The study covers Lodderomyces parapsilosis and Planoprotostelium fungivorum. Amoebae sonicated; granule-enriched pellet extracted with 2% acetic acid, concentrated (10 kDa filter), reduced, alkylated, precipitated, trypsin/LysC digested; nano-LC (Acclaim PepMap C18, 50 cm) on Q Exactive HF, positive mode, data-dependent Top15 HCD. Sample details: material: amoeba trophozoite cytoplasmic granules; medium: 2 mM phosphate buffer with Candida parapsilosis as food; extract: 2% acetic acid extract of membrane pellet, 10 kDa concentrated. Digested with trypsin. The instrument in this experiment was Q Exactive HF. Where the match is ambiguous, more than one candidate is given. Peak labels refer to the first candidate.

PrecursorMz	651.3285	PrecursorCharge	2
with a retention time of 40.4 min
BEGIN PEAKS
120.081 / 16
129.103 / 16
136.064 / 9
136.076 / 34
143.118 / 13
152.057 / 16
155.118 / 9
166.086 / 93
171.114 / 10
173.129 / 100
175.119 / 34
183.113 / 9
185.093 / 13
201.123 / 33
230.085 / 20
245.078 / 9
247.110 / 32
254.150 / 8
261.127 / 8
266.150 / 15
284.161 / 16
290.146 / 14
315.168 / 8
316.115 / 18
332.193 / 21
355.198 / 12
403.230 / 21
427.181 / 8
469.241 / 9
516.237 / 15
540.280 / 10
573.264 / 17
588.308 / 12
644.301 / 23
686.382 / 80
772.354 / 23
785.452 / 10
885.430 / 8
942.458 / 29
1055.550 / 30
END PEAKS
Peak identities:
175.119,y1
247.110,b2
1055.550,y10
942.458,y9
772.354,y7
644.301,y6
573.264,y5
516.237,y4
290.146,y2
183.113,b2-CH4SO
885.430,y8
Peptide matches:
1. VM(+15.99)LGLQAGPEDR - secure, 99%
PTMs: oxidation on M2
Molecular formula: C54H92N16O19S
Mass error: -1.6 ppm
Backbone bonds with an ion: 9 of 11
Protein match: glucan endo-1,3-beta-D-glucosidase (PROFUN_02186, A0A2P6NZE0)
Location: 86-97
Organism: Planoprotostelium fungivorum
Stretches of unproven order: V1-M2, P9-E10